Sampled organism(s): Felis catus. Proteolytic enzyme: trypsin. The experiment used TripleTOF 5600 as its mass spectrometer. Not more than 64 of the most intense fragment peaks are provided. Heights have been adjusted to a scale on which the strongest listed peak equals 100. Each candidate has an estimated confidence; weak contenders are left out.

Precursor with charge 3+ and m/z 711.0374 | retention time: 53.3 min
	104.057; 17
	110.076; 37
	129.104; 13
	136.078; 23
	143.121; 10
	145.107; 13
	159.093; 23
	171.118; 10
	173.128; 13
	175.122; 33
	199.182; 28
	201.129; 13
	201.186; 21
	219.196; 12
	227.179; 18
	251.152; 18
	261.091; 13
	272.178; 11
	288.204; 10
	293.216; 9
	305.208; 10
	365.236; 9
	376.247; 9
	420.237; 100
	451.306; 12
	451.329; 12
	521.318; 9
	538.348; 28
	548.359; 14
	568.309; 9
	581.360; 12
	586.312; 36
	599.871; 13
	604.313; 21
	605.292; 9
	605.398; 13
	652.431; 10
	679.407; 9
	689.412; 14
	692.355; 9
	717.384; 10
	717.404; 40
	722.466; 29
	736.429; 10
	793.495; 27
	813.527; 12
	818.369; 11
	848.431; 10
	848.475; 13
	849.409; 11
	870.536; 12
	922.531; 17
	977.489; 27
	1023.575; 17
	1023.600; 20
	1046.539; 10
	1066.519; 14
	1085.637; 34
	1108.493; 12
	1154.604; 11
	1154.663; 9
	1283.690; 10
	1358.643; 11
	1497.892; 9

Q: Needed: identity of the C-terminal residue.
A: The residue is arginine (R).

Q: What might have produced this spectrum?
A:
  (itraq8)-DPSLMEMTEAALHLLR - secure

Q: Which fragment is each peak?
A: b1 = 420.237, b4 = 717.404, b3-H2O = 586.312, y1 = 175.122, y6 = 722.466, y4 = 538.348, y7 = 793.495, b6 = 977.489, b3 = 604.313, y9 = 1023.600, y8 = 922.531, a4 = 689.412, y11 = 1283.690, y2 = 288.204, y4-NH3 = 521.318

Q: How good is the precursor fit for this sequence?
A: Taking 711.0446 as the calculated m/z, the error equals -10.1 ppm.

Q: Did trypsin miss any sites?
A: Missed cleavages: none.

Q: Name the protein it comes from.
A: Alkaline phosphatase (ALPI, A0ABI7ZB19), residues 305 to 320.